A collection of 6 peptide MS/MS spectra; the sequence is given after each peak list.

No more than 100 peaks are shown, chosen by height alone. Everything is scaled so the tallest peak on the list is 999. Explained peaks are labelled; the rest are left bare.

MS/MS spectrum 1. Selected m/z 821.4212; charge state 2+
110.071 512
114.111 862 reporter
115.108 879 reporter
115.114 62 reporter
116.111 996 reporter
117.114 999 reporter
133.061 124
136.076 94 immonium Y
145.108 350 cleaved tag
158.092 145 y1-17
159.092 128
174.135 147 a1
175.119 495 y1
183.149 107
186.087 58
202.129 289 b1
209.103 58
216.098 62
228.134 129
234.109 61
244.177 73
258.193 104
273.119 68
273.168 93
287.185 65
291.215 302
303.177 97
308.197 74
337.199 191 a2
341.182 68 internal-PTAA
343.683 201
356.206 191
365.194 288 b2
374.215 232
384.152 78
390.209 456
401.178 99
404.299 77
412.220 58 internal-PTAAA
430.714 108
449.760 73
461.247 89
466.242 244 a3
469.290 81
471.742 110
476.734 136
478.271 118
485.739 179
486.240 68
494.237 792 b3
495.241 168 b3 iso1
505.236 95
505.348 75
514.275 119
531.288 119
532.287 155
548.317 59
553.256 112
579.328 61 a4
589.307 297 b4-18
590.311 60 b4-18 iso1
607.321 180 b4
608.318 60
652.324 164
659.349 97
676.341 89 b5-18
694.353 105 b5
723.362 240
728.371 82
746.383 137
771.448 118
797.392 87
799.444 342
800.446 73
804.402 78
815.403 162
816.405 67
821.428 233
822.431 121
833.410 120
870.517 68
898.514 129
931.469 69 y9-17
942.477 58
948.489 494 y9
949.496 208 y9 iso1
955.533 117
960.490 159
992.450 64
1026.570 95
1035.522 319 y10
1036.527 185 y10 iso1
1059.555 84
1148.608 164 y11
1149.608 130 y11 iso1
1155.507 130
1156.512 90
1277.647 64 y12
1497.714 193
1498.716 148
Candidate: [+144.1021]-GYELSPTAAANFTR
Posterior probability: 99%

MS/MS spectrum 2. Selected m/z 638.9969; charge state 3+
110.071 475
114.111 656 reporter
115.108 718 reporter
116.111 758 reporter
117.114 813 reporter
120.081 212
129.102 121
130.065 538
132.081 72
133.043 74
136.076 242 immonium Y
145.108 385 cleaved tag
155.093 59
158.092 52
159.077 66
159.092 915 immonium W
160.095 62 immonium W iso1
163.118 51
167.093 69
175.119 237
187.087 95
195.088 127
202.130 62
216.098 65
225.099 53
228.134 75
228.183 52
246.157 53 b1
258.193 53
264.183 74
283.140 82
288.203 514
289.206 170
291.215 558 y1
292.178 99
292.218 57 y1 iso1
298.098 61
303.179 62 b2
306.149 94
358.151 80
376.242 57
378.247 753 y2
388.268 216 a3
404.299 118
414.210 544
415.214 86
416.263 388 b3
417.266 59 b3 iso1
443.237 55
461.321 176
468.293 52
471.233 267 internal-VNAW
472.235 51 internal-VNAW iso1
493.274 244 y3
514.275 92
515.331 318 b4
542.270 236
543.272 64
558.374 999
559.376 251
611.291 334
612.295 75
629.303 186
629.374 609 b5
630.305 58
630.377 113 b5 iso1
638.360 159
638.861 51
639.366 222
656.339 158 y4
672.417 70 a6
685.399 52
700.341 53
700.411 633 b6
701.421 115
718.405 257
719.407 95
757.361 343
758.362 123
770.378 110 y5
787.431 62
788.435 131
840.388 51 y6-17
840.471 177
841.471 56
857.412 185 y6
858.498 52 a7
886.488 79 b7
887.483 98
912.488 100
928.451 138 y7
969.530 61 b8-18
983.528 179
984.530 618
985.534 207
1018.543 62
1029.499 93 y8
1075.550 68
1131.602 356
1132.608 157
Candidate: [+144.1021]-TGIVNAWTASNYDSK[+144.1021]
Posterior probability: 99%

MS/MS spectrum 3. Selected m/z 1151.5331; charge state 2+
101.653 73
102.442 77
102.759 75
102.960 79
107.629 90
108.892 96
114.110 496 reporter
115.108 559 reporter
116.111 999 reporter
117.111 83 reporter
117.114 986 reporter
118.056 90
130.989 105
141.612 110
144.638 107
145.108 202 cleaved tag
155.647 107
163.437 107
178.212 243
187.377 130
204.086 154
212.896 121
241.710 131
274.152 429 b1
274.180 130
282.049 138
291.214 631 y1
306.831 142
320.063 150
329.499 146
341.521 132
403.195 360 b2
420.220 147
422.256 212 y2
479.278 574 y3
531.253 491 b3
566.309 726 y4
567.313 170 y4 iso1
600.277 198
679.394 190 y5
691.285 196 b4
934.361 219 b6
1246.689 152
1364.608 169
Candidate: [+144.1021]-EEQC[+57.0215]QDNAELDFISGMK[+144.1021]
Posterior probability: 99%

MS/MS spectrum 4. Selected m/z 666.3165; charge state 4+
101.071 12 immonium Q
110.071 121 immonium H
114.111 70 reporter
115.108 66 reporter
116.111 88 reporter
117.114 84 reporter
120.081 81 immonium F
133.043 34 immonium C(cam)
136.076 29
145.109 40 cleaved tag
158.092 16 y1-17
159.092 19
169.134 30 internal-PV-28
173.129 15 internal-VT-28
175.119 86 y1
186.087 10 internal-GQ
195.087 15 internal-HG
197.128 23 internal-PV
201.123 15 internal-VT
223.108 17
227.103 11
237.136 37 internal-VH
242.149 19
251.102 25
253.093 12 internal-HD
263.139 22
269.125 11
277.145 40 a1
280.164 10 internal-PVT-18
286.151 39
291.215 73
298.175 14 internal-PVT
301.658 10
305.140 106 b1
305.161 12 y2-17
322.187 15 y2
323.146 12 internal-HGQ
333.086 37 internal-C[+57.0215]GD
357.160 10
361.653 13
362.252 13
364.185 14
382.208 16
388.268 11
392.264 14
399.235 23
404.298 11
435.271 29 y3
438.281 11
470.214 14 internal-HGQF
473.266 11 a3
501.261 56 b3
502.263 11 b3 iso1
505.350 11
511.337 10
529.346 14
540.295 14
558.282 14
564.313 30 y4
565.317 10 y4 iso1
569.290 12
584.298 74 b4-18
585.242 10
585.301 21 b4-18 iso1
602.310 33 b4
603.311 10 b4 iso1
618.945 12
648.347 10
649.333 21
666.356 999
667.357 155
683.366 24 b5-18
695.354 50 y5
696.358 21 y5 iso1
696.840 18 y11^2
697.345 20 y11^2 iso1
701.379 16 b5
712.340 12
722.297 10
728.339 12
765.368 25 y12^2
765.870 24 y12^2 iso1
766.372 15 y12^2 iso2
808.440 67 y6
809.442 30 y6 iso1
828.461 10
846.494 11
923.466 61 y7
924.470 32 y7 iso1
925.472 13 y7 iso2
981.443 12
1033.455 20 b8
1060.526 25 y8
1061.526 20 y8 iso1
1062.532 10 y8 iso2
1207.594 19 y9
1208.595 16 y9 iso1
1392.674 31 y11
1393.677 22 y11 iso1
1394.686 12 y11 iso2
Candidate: [+144.1021]-C[+57.0215]PVTVC[+57.0215]GDVHGQFHDLMELFR selected as M+1
Posterior probability: 99%

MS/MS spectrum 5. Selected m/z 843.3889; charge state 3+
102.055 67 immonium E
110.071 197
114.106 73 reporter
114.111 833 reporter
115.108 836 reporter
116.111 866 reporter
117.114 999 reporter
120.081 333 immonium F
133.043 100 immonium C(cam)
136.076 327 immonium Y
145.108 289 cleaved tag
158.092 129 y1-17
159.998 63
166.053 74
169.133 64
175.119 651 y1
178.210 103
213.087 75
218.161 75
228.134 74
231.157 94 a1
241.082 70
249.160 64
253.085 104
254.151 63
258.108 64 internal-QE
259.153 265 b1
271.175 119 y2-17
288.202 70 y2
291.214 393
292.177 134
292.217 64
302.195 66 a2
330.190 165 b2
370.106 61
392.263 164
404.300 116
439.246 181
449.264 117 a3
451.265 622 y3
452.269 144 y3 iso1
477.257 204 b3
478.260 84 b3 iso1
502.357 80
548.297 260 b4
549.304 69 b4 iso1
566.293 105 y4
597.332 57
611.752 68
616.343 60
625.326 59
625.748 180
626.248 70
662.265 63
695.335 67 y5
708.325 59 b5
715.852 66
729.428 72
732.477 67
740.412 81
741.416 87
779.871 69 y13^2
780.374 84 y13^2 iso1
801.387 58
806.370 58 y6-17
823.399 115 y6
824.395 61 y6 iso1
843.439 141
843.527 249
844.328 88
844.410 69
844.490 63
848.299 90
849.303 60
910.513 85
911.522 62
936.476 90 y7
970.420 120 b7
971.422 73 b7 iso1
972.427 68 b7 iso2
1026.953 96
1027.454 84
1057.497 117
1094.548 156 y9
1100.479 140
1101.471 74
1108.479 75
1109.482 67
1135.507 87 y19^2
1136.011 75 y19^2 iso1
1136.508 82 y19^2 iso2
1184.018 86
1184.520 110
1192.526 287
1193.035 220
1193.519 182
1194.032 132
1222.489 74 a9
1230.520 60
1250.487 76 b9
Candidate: [+144.1021]-NAFAC[+57.0215]FDEEAIGTIQEDYLR, carrying a sodium ion in place of a proton (+21.982 Da) at an undetermined site
Posterior probability: 90%

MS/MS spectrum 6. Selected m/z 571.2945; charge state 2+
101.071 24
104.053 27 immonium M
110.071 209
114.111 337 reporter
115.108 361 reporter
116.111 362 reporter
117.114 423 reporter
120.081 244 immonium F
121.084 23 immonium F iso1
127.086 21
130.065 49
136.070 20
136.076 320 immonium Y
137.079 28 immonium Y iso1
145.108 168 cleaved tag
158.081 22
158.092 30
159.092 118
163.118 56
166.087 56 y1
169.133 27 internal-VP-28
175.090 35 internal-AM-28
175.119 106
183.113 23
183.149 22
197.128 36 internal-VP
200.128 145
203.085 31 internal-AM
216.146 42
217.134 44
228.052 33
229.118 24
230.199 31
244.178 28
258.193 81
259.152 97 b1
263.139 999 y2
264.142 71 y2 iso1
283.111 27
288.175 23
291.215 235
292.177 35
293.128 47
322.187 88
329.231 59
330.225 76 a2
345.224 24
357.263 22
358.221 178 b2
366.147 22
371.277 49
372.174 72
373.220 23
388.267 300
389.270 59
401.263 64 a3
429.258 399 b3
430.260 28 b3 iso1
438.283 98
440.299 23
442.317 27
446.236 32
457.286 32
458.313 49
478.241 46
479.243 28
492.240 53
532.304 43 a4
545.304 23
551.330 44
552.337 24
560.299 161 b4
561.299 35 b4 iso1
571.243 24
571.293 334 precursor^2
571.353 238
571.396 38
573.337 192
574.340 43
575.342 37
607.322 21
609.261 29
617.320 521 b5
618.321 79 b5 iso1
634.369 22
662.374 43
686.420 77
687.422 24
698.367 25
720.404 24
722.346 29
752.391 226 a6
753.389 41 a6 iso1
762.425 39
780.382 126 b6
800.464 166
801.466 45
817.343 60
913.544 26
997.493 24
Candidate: [+144.1021]-NVAMGYVPF
Posterior probability: 99%

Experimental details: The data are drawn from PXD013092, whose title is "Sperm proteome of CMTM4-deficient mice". Sample organism: Mus musculus. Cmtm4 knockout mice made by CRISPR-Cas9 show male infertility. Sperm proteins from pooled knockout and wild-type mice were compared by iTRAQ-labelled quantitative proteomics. Protease for the digest: trypsin. Spectra were acquired on Q Exactive.